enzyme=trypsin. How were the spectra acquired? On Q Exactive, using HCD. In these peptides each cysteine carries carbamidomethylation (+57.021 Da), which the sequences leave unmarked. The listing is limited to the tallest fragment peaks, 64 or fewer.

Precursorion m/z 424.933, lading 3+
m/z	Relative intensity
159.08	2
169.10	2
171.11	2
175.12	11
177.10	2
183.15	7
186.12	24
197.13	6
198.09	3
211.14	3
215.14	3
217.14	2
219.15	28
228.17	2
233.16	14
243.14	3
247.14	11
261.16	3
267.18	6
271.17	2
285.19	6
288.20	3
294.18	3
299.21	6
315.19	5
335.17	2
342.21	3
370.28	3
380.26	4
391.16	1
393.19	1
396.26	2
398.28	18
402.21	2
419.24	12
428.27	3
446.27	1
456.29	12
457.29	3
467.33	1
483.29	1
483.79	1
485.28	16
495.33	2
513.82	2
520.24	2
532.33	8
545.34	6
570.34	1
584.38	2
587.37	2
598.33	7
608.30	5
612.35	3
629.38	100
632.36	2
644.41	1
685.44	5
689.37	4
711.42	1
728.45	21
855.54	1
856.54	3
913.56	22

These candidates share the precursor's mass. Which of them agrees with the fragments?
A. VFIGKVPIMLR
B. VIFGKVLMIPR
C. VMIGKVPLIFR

Candidate A: VFIGKVPIMLR. b and y ions that find a matching peak: 15 for A, 10 for B and 2 for C.

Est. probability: 0.99
Fragment matches: 171.11 int. IG, 175.12 y1, 183.15 int. PI-CO, 186.12 int. GK, 197.13 int. VP, 211.14 int. PI, 219.15 a2, 228.17 int. KV, 233.16 int. FI-CO, 247.14 b2, 261.16 int. FI, 271.17 y2-NH3, 285.19 int. GKV, 288.20 y2, 299.21 int. IGK, 315.19 y5++, 342.21 b3-H2O, 398.28 int. IGKV, 402.21 y3-NH3, 419.24 y3, 446.27 int. FIGK, 457.29 y8++, 513.82 y9++, 532.33 y4, 545.34 b5, 587.37 y10++, 612.35 y5-NH3, 629.38 y5, 644.41 b6, 711.42 y6-NH3, 728.45 y6, 856.54 y7, 913.56 y8